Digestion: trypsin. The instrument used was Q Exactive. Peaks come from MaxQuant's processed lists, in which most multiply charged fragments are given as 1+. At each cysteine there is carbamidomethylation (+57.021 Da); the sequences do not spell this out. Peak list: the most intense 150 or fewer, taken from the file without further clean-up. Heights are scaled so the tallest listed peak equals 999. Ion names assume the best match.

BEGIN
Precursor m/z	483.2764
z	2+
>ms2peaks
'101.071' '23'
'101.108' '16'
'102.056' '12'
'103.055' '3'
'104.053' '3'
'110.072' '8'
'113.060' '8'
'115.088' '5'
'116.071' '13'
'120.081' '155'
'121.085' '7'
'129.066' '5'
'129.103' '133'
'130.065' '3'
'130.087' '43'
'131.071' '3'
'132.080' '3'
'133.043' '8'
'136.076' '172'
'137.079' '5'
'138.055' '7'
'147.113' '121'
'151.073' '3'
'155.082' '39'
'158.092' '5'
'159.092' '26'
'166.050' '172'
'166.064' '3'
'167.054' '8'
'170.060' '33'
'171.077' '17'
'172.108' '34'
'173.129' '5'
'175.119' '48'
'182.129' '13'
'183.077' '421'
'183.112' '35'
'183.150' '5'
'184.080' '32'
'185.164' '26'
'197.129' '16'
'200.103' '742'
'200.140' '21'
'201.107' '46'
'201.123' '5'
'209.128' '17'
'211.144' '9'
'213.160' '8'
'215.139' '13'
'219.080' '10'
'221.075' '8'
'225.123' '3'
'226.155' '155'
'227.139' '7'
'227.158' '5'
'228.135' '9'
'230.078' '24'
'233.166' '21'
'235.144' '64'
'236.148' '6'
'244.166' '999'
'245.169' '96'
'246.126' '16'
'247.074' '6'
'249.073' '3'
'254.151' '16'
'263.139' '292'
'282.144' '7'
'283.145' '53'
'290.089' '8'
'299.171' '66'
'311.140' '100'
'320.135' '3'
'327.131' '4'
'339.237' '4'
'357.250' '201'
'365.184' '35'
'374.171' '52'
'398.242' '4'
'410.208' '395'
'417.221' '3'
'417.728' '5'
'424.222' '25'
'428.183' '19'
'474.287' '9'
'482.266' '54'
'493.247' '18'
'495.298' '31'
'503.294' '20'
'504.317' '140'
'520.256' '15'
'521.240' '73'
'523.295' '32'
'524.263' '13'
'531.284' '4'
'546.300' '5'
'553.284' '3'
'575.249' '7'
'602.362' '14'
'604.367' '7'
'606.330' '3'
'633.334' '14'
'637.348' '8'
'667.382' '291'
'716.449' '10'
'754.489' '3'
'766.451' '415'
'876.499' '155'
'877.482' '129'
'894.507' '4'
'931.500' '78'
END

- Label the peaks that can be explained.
  - 147.11: y1 +K
- 244.17: y2 +P
- 357.25: y3 +L
- 504.32: y4 +F
- 667.38: y5 +Y
- 766.45: y6 +V
- 894.51: y7 +Q
- 200.10: b2 +AQ
- 299.17: b3 +V
- 129.10: y1-H2O
- 130.09: y1-NH3
- 226.16: y2-H2O
- 227.14: y2-NH3
- 339.24: y3-H2O
- 877.48: y7-NH3
- 183.08: b2-NH3
- 282.14: b3-NH3
- 172.11: a2
- 183.15: LP-CO internal
- 200.14: QV-CO internal
- 211.14: LP internal
- 228.14: QV internal
- 235.14: VY-CO internal
- 263.14: VY internal
- 283.15: YF-CO internal
- 311.14: YF internal
- 410.21: VYF internal
- 424.22: YFL internal
- 523.30: VYFL internal
- 101.07: imm Q
- 101.11: imm K
- 120.08: imm F
- 136.08: imm Y
- 121.09: imm F 13C
- 137.08: imm Y 13C
- 184.08: b2-NH3 13C
- 201.11: b2 13C
- 227.16: y2-H2O 13C
- 236.15: VY-CO internal 13C
- 245.17: y2 13C

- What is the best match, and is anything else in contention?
  AQVYFLPK
Confidence: firm

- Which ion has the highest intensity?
  The peak at m/z 244.166 is the ion y2, which here means the last 2 residues (PK), charge 1+.